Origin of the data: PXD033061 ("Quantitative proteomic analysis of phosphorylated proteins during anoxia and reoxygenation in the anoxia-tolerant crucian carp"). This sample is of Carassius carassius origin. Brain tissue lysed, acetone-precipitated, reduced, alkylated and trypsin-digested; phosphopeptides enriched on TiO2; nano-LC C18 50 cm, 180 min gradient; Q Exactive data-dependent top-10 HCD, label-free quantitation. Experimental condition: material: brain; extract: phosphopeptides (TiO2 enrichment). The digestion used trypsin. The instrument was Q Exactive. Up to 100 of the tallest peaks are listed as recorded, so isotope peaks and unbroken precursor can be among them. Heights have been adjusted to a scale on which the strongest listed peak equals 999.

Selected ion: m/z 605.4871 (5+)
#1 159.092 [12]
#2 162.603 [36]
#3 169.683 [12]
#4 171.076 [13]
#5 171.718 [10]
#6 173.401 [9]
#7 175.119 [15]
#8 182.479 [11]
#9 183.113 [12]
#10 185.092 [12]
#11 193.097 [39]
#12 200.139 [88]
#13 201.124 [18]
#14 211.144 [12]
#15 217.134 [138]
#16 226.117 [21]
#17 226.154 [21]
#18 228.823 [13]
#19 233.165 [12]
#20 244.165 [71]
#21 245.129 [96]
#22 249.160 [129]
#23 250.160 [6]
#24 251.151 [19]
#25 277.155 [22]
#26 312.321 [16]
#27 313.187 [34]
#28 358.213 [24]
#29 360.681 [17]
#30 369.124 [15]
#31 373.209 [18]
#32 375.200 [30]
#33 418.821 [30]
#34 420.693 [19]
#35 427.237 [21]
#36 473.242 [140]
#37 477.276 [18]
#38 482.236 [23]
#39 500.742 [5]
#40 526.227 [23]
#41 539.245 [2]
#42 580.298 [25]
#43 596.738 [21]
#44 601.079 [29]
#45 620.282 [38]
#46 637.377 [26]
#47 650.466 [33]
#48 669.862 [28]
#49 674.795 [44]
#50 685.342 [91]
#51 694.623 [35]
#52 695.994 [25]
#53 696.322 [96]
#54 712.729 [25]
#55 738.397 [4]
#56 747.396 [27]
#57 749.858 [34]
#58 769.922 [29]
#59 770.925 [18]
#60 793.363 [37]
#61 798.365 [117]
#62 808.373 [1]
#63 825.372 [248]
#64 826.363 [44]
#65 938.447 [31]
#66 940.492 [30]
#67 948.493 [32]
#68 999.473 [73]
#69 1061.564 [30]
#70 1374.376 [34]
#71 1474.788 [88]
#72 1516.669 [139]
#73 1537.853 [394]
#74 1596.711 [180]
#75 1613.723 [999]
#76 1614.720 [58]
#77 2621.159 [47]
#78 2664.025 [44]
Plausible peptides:
#1 LHSTEQELPFLDPPASSLC(cam)HHHDNNK	0.90
PTMs: carbamidomethylation on C19
Formula: C130H195N39O43S
Theoretical neutral mass: 3022.3992 Da
Matched intensity: 53%
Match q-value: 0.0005
Order not shown by the fragments: L1-H2, S3-Q6, P9-D12, P14-A15, S16-D23, N24-K26
Annotated peaks:
m/z 1613.723: y14
m/z 825.372: b7
m/z 1596.711: y14-NH3
m/z 473.242: int(PFLD)
m/z 1516.669: y13
m/z 217.134: int(PF-CO)
m/z 798.365: y14-H2O^2
m/z 245.129: int(PF)
m/z 696.322: b6
m/z 1614.720: y14 iso1
m/z 674.795: y11^2
m/z 938.447: b8
m/z 375.200: y3
m/z 695.994: y18^3
m/z 358.213: int(LPF)
m/z 251.151: b2
m/z 201.124: int(SL)
m/z 183.113: int(SL-H2O)
m/z 211.144: int(LP)